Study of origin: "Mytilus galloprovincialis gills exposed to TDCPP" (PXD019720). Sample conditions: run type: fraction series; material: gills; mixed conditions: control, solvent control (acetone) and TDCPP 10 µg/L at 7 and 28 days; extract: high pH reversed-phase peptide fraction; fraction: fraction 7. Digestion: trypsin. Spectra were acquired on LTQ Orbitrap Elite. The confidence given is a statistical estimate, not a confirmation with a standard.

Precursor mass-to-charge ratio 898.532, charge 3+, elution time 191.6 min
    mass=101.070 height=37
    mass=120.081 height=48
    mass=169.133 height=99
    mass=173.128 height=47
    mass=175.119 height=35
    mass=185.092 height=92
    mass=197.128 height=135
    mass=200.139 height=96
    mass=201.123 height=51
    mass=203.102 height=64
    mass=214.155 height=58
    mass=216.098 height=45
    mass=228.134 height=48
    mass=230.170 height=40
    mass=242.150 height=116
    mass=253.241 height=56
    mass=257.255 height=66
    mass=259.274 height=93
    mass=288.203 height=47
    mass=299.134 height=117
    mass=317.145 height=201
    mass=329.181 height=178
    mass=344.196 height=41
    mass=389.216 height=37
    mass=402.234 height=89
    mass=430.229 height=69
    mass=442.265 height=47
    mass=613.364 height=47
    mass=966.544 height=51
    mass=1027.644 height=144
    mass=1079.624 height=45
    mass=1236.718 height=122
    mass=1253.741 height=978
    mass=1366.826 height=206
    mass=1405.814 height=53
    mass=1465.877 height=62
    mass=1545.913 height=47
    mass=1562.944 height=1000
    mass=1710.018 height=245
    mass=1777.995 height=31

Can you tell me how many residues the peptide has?
Residue count: 22.

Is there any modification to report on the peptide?
Yes. Reportable: a TMT 6/10/11-plex tag on K17.

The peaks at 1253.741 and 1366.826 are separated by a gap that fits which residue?
A residue mass of 113.084, that of leucine or isoleucine (L/I), matches the observed gap of 113.085.

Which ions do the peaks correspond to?
  175.119 y1 +R
  288.203 y2 +L
  613.364 y5 +PVE
  1027.644 y7 +GK(tmt)
  1253.741 y9 +PE
  1366.826 y10 +I
  1562.944 y12 +PV
  1710.018 y13 +F
  203.102 b2 +TT
  317.145 b3 +N
  430.229 b4 +I
  1236.718 y9-NH3
  1545.913 y12-NH3
  185.092 b2-H2O
  299.134 b3-H2O
  402.234 a4
  169.133 int(PV-CO)
  173.128 int(IS-CO)
  197.128 int(PV)
  200.139 int(NI-CO)
  201.123 int(IS)
  214.155 int(IQ-CO)
  216.098 int(TN)
  228.134 int(NI)
  242.150 int(IQ)
  329.181 int(TNI)
  344.196 int(FPV)
  389.216 int(QLF)
  442.265 int(TNII)
  101.070 imm Q
  120.081 imm F
  230.170 whole tag

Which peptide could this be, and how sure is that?
TTNIISIQLFPVIPEGK(tmt)PVELR
Reliability: 0.99

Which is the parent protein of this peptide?
SCO-spondin (MGAL_10B040589, A0A8B6DPQ0), residues 2730 to 2751.

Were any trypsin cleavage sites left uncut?
It has none.

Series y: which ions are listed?
y1, y2, y5, y7, y9, y10, y12 and y13.